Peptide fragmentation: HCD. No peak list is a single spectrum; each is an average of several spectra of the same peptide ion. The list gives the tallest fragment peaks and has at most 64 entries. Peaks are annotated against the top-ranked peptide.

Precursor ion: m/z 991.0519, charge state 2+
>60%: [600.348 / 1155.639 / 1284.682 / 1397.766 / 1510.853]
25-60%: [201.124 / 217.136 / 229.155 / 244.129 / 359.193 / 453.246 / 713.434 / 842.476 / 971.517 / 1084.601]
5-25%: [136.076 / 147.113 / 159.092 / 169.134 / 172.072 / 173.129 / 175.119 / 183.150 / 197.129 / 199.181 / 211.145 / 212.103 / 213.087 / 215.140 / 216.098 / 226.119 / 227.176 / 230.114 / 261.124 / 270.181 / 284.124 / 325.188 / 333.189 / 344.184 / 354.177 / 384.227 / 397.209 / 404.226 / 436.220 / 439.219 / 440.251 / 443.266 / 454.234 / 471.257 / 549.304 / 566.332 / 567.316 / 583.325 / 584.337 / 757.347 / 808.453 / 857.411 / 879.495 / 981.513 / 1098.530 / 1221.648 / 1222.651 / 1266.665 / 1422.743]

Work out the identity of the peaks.
mz,ion
175.119,y1
333.189,y3
404.226,y4
600.348,y6
713.434,y7
842.476,y8
971.517,y9
1084.601,y10
1155.639,y11
1284.682,y12
1397.766,y13
1510.853,y14
201.124,b2
471.257,b5
584.337,b6
583.325,y6-NH3
1266.665,y12-H2O
354.177,b4-H2O
453.246,b5-H2O
454.234,b5-NH3
566.332,b6-H2O
567.316,b6-NH3
808.453,b8-H2O
879.495,b9-H2O
173.129,a2
443.266,a5
169.134,PV-CO internal
172.072,NG internal
183.150,IP-CO internal
197.129,PV internal
199.181,IL-CO internal
211.145,IP internal
212.103,AGT-H2O internal
227.176,IL internal
230.114,AGT internal
270.181,GVI internal
325.188,PVAG internal
384.227,NGVI internal

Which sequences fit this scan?
TVNGVILEALEEIPVAGTR, probability 99%

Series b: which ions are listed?
b2, b5 and b6.

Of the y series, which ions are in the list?
y1, y3, y4, y6, y7, y8, y9, y10, y11, y12, y13 and y14.

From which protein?
UPF0053 inner membrane protein YfjD (yfjD, P37908), residues 375 to 393.

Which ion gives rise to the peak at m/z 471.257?
Assignment for m/z 471.257: b5, i.e. the first 5 residues (TVNGV), charge 1+.